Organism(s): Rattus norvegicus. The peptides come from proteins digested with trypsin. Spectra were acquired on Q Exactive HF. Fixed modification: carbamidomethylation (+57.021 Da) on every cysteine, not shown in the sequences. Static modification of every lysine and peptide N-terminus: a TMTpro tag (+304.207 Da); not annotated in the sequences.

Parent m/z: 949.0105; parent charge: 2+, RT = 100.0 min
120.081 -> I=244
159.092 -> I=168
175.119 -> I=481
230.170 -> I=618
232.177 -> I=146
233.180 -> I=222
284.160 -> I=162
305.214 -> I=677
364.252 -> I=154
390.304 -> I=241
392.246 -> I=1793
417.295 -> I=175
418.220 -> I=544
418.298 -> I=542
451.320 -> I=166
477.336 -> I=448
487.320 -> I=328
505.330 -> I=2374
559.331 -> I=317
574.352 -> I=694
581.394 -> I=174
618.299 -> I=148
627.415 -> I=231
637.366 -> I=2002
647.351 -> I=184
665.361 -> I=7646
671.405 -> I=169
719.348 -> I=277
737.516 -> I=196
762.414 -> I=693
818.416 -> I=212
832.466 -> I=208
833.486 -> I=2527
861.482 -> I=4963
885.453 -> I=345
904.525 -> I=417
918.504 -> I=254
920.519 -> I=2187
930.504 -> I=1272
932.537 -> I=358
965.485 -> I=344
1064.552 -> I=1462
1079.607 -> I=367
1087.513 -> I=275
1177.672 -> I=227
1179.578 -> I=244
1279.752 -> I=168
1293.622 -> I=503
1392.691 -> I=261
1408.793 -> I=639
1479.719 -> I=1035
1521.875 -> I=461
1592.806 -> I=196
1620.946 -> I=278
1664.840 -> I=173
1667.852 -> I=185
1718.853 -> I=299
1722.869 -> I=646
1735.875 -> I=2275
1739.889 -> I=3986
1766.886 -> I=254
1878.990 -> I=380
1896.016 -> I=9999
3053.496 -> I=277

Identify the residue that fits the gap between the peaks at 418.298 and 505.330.
The residue mass of serine (S) is 87.032, which matches the gap of 87.032.

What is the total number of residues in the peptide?
14 residues long.

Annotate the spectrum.
y1 (175.119); y3 (418.220); y5 (618.299); y6 (719.348); y7 (818.416); y8 (965.485); y9 (1064.552); y10 (1179.578); y11 (1293.622); y12 (1392.691); y13 (1479.719); b1 (418.298); b2 (505.330); b6 (932.537); b7 (1079.607); b2-H2O (487.320); a1 (390.304); a2 (477.336); imm. F (120.081); imm. W (159.092); cleaved tag (305.214)

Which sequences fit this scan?
LSVNDVFVTAEWGR (confident, 99%)

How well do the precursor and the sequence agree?
Error in ppm: -0.1 (calculated m/z 949.0106).

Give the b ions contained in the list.
b1, b2, b6 and b7.